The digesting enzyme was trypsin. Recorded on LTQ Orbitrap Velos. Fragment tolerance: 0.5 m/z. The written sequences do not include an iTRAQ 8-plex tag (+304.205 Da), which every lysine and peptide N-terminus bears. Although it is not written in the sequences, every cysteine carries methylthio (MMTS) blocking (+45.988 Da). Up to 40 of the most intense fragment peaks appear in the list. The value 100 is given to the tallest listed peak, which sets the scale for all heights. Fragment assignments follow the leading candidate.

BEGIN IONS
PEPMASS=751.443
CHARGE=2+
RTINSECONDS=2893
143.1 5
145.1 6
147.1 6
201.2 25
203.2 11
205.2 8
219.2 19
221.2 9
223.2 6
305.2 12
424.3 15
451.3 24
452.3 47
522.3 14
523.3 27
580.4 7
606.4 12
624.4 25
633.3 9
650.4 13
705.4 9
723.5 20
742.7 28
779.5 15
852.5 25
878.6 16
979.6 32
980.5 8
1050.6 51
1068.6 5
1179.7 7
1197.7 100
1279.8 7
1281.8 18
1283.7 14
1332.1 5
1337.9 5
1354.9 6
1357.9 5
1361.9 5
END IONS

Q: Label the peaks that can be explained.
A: 424.3 -> a1; 451.3 -> y1; 452.3 -> b1; 522.3 -> y2; 523.3 -> b2; 606.4 -> b3-H2O; 624.4 -> b3; 633.3 -> y3-NH3; 650.4 -> y3; 705.4 -> b4-H2O; 723.5 -> b4; 742.7 -> prec-H2O^2+; 779.5 -> y4; 852.5 -> b5; 878.6 -> y5; 979.6 -> y6; 980.5 -> b6; 1050.6 -> y7

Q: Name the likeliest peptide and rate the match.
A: FATVEQAK
Estimated confidence: secure, 99%

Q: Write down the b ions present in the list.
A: b1, b2, b3, b4, b5 and b6.

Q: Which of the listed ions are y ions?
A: y1, y2, y3, y4, y5, y6 and y7.

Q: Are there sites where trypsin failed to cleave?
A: None were missed.